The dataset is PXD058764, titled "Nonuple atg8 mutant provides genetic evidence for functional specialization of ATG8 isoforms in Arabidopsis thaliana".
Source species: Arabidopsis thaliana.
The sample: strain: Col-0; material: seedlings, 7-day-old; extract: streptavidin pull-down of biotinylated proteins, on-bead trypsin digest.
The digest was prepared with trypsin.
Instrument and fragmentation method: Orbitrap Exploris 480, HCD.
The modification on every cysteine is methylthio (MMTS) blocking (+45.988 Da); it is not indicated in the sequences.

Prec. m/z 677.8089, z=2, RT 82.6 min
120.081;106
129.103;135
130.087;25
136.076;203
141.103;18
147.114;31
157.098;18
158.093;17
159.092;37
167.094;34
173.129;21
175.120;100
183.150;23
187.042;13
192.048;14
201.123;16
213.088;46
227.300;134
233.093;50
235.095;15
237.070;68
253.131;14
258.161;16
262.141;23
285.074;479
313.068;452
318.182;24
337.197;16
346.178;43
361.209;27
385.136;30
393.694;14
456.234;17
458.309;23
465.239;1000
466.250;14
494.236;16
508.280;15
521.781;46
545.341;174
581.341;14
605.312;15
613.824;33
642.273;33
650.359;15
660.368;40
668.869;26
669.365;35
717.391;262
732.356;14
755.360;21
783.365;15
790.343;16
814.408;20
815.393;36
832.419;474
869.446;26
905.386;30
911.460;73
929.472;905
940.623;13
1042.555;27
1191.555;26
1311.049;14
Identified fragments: 136.076 is immonium Y | 158.093 is y1-NH3+ | 175.120 is y1+ | 213.088 is int(PN(deam)) | 285.074 is a2+ | 313.068 is b2+ | 385.136 is int(PN(deam)GD) | 456.234 is y9-H2O++ | 458.309 is y4+ | 465.239 is y9++ | 521.781 is y10++ | 545.341 is y5+ | 660.368 is y6+ | 717.391 is y7+ | 814.408 is y8-H2O+ | 815.393 is y8-NH3+ | 832.419 is y8+ | 911.460 is y9-H2O+ | 929.472 is y9+ | 1042.555 is y10+ | 1191.555 is y11+
Candidate: YCLPN(deam)GDSGIIR
ID confidence: high, 99%
Lower-ranked matches: none in contention
Modified residues: deamidation on N5 | Formula: C57H91N15O19S2 | Calculated monoisotopic mass: 1353.6057 Da | Precursor mass error: -1.8 ppm | Bond coverage: 9 of 11